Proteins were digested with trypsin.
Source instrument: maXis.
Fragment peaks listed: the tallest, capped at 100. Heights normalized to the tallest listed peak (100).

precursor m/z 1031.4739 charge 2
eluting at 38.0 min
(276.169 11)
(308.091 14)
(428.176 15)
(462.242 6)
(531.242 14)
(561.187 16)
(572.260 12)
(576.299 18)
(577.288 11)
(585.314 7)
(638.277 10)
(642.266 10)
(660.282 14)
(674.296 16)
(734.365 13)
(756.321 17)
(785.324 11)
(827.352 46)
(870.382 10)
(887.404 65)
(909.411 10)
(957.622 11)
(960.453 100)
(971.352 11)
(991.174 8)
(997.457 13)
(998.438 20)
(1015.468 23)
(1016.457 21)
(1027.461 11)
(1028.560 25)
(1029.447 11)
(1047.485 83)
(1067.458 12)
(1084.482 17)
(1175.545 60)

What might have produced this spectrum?
- NVESTENLQSPESANWTR (confidence 99%)

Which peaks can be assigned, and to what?
276.169 = y2 | 462.242 = y3 | 531.242 = b5 | 576.299 = y4 | 642.266 = b6-18 | 660.282 = b6 | 734.365 = y6 | 756.321 = b7-18 | 870.382 = b8-17 | 887.404 = b8 | 960.453 = y8 | 997.457 = b9-18 | 998.438 = b9-17 | 1015.468 = b9 | 1047.485 = y9 | 1084.482 = b10-18 | 1175.545 = y10

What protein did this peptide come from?
Large ribosomal subunit protein uL1c (AN1_LOCUS10774, A0A654F199), residues 83 to 100 (shared; other genes: 3).